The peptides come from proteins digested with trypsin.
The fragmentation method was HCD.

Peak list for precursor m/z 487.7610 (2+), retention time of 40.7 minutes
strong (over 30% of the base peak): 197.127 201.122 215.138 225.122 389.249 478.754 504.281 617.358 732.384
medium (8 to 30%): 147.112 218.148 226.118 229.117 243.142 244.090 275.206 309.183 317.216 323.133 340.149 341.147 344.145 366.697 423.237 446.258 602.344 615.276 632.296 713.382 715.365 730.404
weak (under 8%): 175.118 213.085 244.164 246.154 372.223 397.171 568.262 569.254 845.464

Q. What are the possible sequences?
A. ELDLDNKK (99%)

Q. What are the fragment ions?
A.
y1 147.112
internal LD-CO 201.122
a2 215.138
b2-H2O 225.122
internal LD 229.117
internal NK 243.142
y2 275.206
y5 2+ 309.183
b3-H2O 340.149
internal DLD 344.145
y6 2+ 366.697
y3-NH3 372.223
y3 389.249
y7 2+ 423.237
precursor-H2O 2+ 478.754
b5-H2O 568.262
y5 617.358
y6-NH3 715.365
y6 732.384
y7 845.464
Likely co-fragmented peptide: DQQGVEVAK (2+), giving y2 218.148, b2 244.090, y3 317.216, y4 446.258, y6 602.344, y7 730.404